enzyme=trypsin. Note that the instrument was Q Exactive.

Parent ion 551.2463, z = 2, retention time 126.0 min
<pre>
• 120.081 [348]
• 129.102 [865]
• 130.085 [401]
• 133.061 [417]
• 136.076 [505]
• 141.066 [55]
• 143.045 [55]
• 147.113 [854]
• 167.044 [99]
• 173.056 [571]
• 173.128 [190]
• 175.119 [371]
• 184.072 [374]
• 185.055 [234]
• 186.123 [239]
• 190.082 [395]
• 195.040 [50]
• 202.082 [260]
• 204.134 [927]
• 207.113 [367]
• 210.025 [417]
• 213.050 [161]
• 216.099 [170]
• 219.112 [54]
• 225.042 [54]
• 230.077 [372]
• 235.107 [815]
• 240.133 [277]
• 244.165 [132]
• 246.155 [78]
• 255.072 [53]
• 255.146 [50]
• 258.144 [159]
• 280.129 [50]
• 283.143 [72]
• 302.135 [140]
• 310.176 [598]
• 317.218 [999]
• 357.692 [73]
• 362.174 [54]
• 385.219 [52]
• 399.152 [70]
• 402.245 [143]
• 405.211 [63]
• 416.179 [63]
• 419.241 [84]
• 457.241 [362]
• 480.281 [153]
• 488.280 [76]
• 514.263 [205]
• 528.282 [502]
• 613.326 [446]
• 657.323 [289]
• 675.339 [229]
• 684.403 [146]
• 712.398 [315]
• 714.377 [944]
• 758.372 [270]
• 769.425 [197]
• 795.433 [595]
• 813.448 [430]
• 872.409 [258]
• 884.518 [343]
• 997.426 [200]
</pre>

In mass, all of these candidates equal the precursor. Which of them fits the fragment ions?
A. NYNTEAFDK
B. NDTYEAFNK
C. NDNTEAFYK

It is C, NDNTEAFYK.

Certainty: confident, 99%
Peak assignments: 120.081 = imm(F), 129.102 = y(1)-H2O, 130.085 = y(1)-NH3, 136.076 = imm(Y), 147.113 = y(1), 202.082 = a(2), 213.050 = b(2)-NH3, 230.077 = b(2), 302.135 = TEA internal, 310.176 = y(2), 416.179 = NTEA internal, 457.241 = y(3), 528.282 = y(4), 657.323 = y(5), 758.372 = y(6), 872.409 = y(7)